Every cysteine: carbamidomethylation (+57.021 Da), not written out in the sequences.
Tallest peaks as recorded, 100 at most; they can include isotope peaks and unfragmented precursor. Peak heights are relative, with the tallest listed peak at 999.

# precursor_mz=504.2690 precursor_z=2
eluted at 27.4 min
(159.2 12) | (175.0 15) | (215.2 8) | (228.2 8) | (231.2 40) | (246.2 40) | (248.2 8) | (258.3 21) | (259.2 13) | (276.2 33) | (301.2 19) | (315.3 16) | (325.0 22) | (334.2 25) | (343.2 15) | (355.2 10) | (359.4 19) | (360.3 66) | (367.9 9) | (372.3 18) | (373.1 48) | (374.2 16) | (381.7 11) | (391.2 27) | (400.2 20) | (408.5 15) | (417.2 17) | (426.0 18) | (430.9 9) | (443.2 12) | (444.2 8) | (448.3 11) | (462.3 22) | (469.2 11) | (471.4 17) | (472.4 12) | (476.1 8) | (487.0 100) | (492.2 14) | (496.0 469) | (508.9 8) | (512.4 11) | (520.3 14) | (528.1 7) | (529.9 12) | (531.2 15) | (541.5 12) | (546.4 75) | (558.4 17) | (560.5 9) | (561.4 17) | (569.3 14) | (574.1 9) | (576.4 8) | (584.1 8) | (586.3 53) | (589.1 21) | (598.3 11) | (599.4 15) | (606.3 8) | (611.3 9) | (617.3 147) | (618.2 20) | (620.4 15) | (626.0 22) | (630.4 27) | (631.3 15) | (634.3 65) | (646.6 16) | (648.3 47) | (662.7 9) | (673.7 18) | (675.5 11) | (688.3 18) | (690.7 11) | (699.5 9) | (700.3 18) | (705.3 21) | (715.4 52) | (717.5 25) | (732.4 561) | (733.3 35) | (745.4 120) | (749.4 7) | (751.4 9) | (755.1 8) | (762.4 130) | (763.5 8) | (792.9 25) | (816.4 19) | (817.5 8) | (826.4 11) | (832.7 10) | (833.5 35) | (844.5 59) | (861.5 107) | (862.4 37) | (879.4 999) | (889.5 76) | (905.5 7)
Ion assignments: y2 = 246.2, y3 = 360.3, y4 = 546.4, y5 = 617.3, y6 = 732.4, y7 = 879.4, b2 = 276.2, b3 = 391.2, b4 = 462.3, b5 = 648.3, b6 = 762.4, b7 = 861.5, y6-NH3 = 715.4, b2-H2O = 258.3, b5-H2O = 630.4, b6-NH3 = 745.4, b7-NH3 = 844.5, a7 = 833.5, y5 13C = 618.2, y6 13C = 733.3, b6 13C = 763.5
Top hit: KFDAWNVK
Certainty: 99%
Alternative assignments: -
Modified residues: none | Elemental formula: C48H70N12O12 | Calculated monoisotopic mass: 1006.5236 Da | Precursor error: -0.2 ppm | Share of listed intensity explained: 59% | Bond coverage: 7 of 7 | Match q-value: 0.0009 | Residues the ladder does not order: none

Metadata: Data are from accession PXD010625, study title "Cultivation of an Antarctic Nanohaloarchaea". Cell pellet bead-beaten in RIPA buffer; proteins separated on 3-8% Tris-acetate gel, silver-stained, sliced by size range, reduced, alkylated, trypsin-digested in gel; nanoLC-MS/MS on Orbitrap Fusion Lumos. The sample: run type: fraction series; organism: Candidatus Nanohaloarchaeum antarcticus with Halorubrum lacusprofundi (enrichment co-culture); material: cells (whole cell protein extract); extract: SDS-PAGE gel slice, in-gel trypsin digest; fraction: gel slice below 52 kDa. The enzyme used for digestion was trypsin. Spectra from Orbitrap Fusion Lumos. MS2 resolution: low (0.5 m/z tolerance).